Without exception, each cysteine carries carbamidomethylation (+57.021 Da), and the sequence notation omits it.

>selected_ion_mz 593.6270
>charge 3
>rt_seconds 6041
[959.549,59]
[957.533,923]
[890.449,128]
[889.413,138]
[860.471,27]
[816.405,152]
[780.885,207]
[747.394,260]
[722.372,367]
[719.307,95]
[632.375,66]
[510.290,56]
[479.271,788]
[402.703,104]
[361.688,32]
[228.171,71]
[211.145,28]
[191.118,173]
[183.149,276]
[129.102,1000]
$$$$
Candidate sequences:
1. FADDRNIGPAPDVTYK [90%]
Modifications: none
Formula: C79H119N21O26
Monoisotopic mass: 1777.8635 Da
Mass error: -2.4 ppm
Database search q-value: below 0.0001
Protein match: FAD-dependent protein C-terminal domain-containing protein (PP_1134, Q88NS1)
Location: 72-87
Observed mass: 1777.859 Da
Peak identities:
129.102,y1-H2O
191.118,a2
361.688,y6²⁺
510.290,y4
719.307,b6
722.372,y6
780.885,y14²⁺
816.405,y15²⁺
889.413,b8
890.449,y8

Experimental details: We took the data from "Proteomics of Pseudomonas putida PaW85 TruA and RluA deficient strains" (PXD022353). Species of origin: Pseudomonas putida KT2440. Sample conditions: strain: PaW85 (KT2440 isogenic); material: whole cells; genotype: rluA deletion; medium: M9 glucose + casamino acids; time: mid-log phase. The digest was prepared with trypsin. MS used: LTQ Orbitrap XL.